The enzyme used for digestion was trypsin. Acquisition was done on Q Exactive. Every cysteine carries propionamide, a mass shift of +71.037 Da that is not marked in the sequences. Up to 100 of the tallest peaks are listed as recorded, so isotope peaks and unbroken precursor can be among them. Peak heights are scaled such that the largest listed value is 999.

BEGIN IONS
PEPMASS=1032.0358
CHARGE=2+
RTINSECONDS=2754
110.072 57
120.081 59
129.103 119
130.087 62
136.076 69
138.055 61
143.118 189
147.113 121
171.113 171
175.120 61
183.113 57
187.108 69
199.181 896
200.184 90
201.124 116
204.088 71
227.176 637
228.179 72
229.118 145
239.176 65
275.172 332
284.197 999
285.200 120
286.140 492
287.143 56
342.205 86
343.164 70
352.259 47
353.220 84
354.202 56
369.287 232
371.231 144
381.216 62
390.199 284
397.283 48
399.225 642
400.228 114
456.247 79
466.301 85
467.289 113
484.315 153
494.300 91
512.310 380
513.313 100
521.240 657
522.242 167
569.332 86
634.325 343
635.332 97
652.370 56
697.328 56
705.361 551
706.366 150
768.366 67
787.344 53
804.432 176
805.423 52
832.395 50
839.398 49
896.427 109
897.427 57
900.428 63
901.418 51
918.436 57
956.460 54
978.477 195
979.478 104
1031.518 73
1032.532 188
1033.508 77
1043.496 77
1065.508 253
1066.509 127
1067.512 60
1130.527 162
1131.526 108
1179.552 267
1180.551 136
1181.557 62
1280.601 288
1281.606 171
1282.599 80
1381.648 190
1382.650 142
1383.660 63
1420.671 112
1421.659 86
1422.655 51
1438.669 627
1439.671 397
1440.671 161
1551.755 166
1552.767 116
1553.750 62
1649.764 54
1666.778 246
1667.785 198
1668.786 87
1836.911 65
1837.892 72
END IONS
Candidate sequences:
#1 IIGIDLGTTNSCVAIMDGAK [99%]
PTMs: only the fixed ones
Calculated mass: 2062.0439 Da
Error: +6.4 ppm
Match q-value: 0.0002
Residues the ladder does not order: G18-A19
Labelled peaks: y1 at 147.113; y3 at 275.172; y4 at 390.199; y5 at 521.240; y6 at 634.325; y7 at 705.361; y8 at 804.432; y9 at 978.477; y10 at 1065.508; y11 at 1179.552; y12 at 1280.601; y13 at 1381.648; y14 at 1438.669; y15 at 1551.755; y16 at 1666.778; b2 at 227.176; b3 at 284.197; b4 at 397.283; b5 at 512.310; y1-H2O at 129.103; y1-NH3 at 130.087; y2-NH3 at 201.124; y14-H2O at 1420.671; y16-NH3 at 1649.764; b5-H2O at 494.300; a2 at 199.181; a4 at 369.287; a5 at 484.315; int. IG-CO at 143.118; int. IG at 171.113; int. ID at 229.118; int. GID at 286.140; int. IDL at 342.205; int. IGID at 399.225; a2 iso1 at 200.184; b2 iso1 at 228.179; b3 iso1 at 285.200; int. GID iso1 at 287.143; int. IGID iso1 at 400.228; b5 iso1 at 513.313; y5 iso1 at 522.242; y6 iso1 at 635.332; y7 iso1 at 706.366; y9 iso1 at 979.478; y10 iso1 at 1066.509; y10 iso2 at 1067.512; y11 iso1 at 1180.551; y11 iso2 at 1181.557; y12 iso1 at 1281.606; y12 iso2 at 1282.599; y13 iso1 at 1382.650; y13 iso2 at 1383.660; y14 iso1 at 1439.671; y14 iso2 at 1440.671; y15 iso1 at 1552.767; y16 iso1 at 1667.785; y16 iso2 at 1668.786
Probable co-eluting peptide: KQNGDGWGISSTYDIGEGVSFGAAYASSNR (3+, m/z 1032.15): y1 at 175.120; y6 at 697.328; y7 at 768.366; y8 at 839.398; y9 at 896.427; b9 at 956.460; b10 at 1043.496; b11 at 1130.527